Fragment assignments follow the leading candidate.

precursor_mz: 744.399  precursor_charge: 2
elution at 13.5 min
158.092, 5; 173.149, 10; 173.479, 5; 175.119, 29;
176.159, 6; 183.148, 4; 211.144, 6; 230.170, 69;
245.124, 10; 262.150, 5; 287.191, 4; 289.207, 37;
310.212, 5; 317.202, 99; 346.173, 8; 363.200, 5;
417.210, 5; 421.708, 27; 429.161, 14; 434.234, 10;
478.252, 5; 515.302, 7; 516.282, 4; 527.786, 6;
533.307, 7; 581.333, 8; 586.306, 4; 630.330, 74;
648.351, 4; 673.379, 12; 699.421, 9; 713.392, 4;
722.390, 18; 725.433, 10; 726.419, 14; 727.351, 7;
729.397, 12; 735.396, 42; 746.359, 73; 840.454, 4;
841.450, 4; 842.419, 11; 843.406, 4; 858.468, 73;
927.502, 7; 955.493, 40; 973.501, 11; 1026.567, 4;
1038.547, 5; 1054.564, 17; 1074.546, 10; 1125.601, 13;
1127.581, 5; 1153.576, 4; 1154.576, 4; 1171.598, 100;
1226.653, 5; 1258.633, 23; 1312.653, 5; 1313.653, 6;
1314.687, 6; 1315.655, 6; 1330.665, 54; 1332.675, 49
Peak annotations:
175.119	y1+ +R
262.150	y2+ +S
363.200	y3+ +T
434.234	y4+ +A
533.307	y5+ +V
858.468	y8+ +DPI
973.501	y9+ +D
1074.546	y10+ +T
1171.598	y11+ +P
586.306	y11++
317.202	b1+ +(+229.16)-S
515.302	b3+ +PT
630.330	b4+ +D
842.419	b6+ +DP
955.493	b7+ +I
1054.564	b8+ +V
1125.601	b9+ +A
1226.653	b10+ +T
158.092	y1-NH3+
245.124	y2-NH3+
346.173	y3-NH3+
417.210	y4-NH3+
516.282	y5-NH3+
725.433	y7-H2O+
726.419	y7-NH3+
840.454	y8-H2O+
841.450	y8-NH3+
478.252	y9-H2O++
1153.576	y11-H2O+
1154.576	y11-NH3+
727.351	b5-H2O+
289.207	a1+
927.502	a7+
1026.567	a8+
735.396	precursor-H2O++
183.148	internal PI-CO
211.144	internal PI
310.212	internal PIV
429.161	internal PTDD
230.170	intact tag
Proposed sequence: (+229.16)-SPTDDPIVATSR 99%
Monoisotopic mass: 1486.7830 Da | Backbone bonds with an ion: 10 of 11 | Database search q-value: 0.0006 | Species: Chlamydomonas reinhardtii

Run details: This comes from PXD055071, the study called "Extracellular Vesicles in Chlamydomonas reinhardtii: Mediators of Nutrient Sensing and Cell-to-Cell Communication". Sample organism: Chlamydomonas reinhardtii. Sample details: material: extracellular vesicles from culture medium. Digestion of the proteins employed trypsin. Setup: Orbitrap Fusion, HCD.